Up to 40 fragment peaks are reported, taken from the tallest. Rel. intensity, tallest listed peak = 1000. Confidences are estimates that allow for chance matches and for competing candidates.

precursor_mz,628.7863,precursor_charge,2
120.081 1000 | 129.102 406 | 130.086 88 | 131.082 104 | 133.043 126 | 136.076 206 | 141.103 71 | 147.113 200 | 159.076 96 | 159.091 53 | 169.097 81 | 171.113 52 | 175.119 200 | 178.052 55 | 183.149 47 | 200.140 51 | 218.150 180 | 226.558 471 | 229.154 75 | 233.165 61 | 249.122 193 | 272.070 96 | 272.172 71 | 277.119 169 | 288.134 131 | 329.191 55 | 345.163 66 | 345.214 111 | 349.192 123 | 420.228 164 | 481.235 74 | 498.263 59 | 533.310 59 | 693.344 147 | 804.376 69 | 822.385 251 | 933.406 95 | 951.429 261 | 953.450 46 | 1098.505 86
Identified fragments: 147.113 [y1 +K] | 218.150 [y2 +A] | 349.192 [y3 +M] | 420.228 [y4 +A] | 533.310 [y5 +L] | 693.344 [y6 +C(cam)] | 822.385 [y7 +E] | 951.429 [y8 +E] | 1098.505 [y9 +F] | 159.076 [b2 +GT] | 129.102 [y1-H2O] | 130.086 [y1-NH3] | 200.140 [y2-H2O] | 804.376 [y7-H2O] | 288.134 [b3-H2O] | 131.082 [a2] | 249.122 [internal TF] | 277.119 [internal FE] | 120.081 [imm(F)] | 133.043 [imm(C(cam))]
Suggested sequence: GTFEEC(cam)LAMAK [0.99]
PTMs: carbamidomethylation on C6
Chemical formula: C53H85N13O18S2
Error: +0.3 ppm
Bonds covered: 9 of 10
Protein: Pyrimidine-nucleoside phosphorylase (Ferpe_0082, H9U9Q1)
Position in protein: 286-296
Order not fixed by the main ion series: G1-T2

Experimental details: Source species: Fervidobacterium pennivorans DSM 9078. Experimental condition: strain: DSM 9078; genome: CP003260. Peptides were generated by digestion with trypsin. Instrument = Orbitrap Exploris 480.